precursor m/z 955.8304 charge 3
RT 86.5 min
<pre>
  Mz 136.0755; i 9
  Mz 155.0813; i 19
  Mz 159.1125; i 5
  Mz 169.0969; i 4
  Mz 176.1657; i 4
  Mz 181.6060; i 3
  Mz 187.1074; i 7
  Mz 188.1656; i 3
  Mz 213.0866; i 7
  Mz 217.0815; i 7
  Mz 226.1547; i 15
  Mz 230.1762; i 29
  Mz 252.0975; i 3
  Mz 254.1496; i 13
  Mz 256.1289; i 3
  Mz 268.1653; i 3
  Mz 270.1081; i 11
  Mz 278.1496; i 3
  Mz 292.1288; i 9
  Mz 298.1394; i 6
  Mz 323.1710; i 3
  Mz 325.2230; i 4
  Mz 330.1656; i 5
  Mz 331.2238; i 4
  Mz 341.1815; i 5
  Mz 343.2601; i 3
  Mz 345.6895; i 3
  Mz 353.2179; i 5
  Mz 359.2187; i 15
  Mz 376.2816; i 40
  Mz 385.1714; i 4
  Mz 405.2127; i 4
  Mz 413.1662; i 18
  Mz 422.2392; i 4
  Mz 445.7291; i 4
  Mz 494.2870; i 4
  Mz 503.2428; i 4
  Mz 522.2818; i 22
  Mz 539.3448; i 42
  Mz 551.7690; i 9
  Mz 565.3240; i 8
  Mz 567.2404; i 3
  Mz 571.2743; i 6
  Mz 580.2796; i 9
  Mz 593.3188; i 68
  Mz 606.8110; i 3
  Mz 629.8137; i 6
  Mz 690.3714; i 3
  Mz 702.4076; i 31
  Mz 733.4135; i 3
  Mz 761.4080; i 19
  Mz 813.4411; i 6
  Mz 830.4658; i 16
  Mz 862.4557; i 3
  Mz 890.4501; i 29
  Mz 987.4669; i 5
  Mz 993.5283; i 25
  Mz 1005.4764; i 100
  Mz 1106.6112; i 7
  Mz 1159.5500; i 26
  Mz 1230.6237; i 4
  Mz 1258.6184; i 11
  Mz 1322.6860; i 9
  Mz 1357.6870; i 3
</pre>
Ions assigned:
  376.2816 y1
  539.3448 y2
  702.4076 y3
  830.4658 y4
  993.5283 y5
  1106.6112 y6
  1322.6860 y8
  359.2187 b1
  522.2818 b2
  593.3188 b3
  690.3714 b4
  761.4080 b5
  890.4501 b6
  1005.4764 b7
  1159.5500 b9
  1258.6184 b10
  1357.6870 b11
  813.4411 y4-NH3
  987.4669 b7-H2O
  331.2238 a1
  494.2870 a2
  565.3240 a3
  733.4135 a5
  862.4557 a6
  1230.6237 a10
  155.0813 int. PG
  159.1125 int. VS-CO
  169.0969 int. AP
  187.1074 int. VS
  213.0866 int. DP
  217.0815 int. SE
  254.1496 int. PGV
  270.1081 int. DPG
  292.1288 int. YQ
  298.1394 int. PAE
  330.1656 int. SEI
  353.2179 int. PGVV
  405.2127 int. IYQ
  413.1662 int. PAED
  567.2404 int. PAEDPG
  136.0755 imm Y
Top hit: (tmt)-EYAPAEDPGVVSVSEIYQYYK(tmt) [confident]
Mods: a TMT 6/10/11-plex tag on the N-terminus and a TMT 6/10/11-plex tag on K21 | Molecular formula: C127[13C]8H199N25[15N]2O41 | Theoretical neutral mass: 2864.4526 Da | Error: +5.9 ppm | Explained intensity: 83% | Backbone bonds with an ion: 17 of 20 | From protein: Transaldolase B (talB, P0A871) | Location: 194-214 | Organism: Escherichia coli

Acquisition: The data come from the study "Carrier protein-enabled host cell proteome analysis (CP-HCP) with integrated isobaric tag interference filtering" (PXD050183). In terms of species, the sample is from Escherichia coli. Experimental condition: strain: DH5-alpha; material: cell lysate digest; medium: LB broth. The protease used was trypsin. Peptides were fragmented with HCD and the spectra were recorded on Orbitrap Fusion.